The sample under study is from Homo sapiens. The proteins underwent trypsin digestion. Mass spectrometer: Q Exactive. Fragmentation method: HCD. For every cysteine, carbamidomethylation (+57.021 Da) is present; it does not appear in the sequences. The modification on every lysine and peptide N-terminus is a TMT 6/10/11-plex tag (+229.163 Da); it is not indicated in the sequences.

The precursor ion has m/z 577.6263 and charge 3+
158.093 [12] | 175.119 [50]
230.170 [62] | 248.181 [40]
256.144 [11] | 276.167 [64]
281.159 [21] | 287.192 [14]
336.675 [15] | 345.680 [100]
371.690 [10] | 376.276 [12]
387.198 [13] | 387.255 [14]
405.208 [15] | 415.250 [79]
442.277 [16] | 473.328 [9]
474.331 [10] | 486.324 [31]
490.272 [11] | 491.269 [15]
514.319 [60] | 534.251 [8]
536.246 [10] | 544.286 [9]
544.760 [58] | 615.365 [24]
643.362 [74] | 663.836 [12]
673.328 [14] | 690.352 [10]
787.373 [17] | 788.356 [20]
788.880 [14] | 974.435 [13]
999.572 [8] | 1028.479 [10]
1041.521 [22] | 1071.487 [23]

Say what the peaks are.
y1+ +R = 175.119; y2+ +T = 276.167; y3+ +E = 405.208; y4++ +R = 281.159; y5+ +E = 690.352; y5++ = 345.680; y8++ +PWD = 544.760; b1+ +G = 287.192; b2+ +Q = 415.250; b3+ +V = 514.319; b4+ +E = 643.362; b7+ +PWD = 1041.521; b9++ +ER = 663.836; y1-NH3+ = 158.093; y3-H2O+ = 387.198; y4-NH3+ = 544.286; y5-NH3+ = 673.328; y5-H2O++ = 336.675; y6-H2O+ = 787.373; y6-NH3+ = 788.356; y7-NH3+ = 974.435; y8-NH3+ = 1071.487; y8-NH3++ = 536.246; a2+ = 387.255; a3+ = 486.324; a4+ = 615.365; intact tag = 230.170

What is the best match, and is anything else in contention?
1) GQVEPWDERETR (very strong, 99%)

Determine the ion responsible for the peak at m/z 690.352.
The peak at m/z 690.352 is the ion y5+, which here means the last 5 residues (ERETR), charge 1+.

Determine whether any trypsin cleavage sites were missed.
1 altogether: after R9.